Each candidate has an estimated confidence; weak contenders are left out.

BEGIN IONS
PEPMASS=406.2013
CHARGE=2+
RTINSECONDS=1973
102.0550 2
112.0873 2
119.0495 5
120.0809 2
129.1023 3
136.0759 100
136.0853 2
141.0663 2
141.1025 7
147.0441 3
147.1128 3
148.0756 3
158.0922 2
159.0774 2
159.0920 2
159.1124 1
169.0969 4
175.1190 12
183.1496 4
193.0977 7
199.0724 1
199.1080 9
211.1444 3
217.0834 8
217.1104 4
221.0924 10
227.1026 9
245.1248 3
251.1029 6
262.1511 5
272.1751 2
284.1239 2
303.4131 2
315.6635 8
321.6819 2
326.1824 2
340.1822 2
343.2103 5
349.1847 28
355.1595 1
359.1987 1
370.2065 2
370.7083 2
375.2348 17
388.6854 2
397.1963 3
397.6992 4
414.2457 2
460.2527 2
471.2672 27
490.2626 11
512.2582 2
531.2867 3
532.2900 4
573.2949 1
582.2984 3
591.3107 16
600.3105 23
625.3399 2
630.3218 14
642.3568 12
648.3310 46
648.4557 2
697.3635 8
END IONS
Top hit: YGTDLSR
Assignment confidence: confident, 99%
Theoretical neutral mass: 810.3872 Da
Explained intensity: 55%
Cleavages seen: 6 of 6
Protein: Sodium/potassium-transporting ATPase subunit alpha-1 (ATP1A1, P05023)
Location: 55-61
Precursor neutral mass: 810.388 Da
Order taken from the database: none
Ion assignments: 175.1190 (y1); 262.1511 (y2); 375.2348 (y3); 490.2626 (y4); 591.3107 (y5); 648.3310 (y6); 221.0924 (b2); 158.0922 (y1-NH3); 245.1248 (y2-NH3); 573.2949 (y5-H2O); 630.3218 (y6-H2O); 315.6635 (y6-H2O²⁺); 193.0977 (a2); 397.1963 (precursor-H2O²⁺); 141.0663 (int GT-H2O); 159.0774 (int GT); 199.0724 (int TD-H2O); 217.0834 (int TD); 112.0873 (immonium R-NH3); 136.0759 (immonium Y)
Probably co-isolated: LPEGAPAR (2+), giving 211.1444 (b2); 343.2103 (y3); 414.2457 (y4); 471.2672 (y5); 600.3105 (y6); 697.3635 (y7)

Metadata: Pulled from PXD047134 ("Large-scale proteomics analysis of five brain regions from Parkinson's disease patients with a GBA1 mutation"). Material from Homo sapiens was analysed. Conditions of this sample: material: brain tissue; clinical group: idiopathic Parkinson's disease. Proteins were subjected to digestion with trypsin. The spectra come from Q Exactive HF, and fragmentation was by HCD.